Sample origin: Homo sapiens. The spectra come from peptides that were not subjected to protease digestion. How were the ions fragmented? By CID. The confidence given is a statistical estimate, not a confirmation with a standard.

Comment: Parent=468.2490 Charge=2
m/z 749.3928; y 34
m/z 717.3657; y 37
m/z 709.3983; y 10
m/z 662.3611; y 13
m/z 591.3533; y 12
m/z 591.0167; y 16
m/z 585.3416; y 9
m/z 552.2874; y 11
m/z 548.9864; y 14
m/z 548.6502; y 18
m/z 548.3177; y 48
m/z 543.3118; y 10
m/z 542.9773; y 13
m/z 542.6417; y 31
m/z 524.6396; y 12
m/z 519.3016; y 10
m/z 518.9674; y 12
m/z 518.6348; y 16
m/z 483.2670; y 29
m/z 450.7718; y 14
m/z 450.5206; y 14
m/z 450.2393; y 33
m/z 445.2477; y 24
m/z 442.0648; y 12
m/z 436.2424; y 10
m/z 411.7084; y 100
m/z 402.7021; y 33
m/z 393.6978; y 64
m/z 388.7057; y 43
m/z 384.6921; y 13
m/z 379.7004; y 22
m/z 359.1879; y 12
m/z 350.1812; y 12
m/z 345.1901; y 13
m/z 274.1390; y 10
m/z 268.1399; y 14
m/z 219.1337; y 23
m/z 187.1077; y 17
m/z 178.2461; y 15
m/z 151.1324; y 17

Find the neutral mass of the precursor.
Computed: 934.483 Da. Method: (m/z − 1.00728) × 2.

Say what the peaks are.
219.1337: y(2), 268.1399: b(2), 350.1812: b(6)-H2O++, 359.1879: b(6)++, 393.6978: b(7)-H2O++, 402.7021: b(7)++, 483.2670: b(4), 552.2874: b(5)-H2O, 717.3657: b(6)

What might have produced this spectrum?
[Gln->pyro-Glu]-QRSKSFSL
Confidence: strong, 90%

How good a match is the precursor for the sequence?
The m/z calculates to 468.2509, so the error is -4.0 ppm.